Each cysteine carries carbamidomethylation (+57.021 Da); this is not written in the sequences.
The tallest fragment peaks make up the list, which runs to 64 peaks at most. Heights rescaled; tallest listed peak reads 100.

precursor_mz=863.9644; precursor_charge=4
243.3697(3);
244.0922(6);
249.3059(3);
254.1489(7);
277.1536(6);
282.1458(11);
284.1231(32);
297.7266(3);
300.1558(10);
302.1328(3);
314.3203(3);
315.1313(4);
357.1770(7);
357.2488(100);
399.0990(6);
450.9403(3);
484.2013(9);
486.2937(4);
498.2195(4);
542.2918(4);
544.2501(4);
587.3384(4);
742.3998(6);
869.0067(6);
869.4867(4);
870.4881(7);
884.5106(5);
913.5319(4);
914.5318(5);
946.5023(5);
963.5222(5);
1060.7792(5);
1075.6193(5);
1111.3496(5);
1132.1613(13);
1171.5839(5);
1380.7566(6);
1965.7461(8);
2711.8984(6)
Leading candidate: EAVDSVFAENEIEAVIHFAGLKAVGESVAIPLK
Confidence: uncertain
Marked peaks: y3 (357.2488); y9 (913.5319); y17++ (869.0067); b3 (300.1558); b3-H2O (282.1458); b5-H2O (484.2013); internal-EN (244.0922); internal-VDS-H2O (284.1231); internal-VDS (302.1328); internal-AEN (315.1313); internal-NEI (357.1770); y9 isotope (914.5318)

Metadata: Sample conditions: organism: Bacillus sp. Digestion enzyme: trypsin.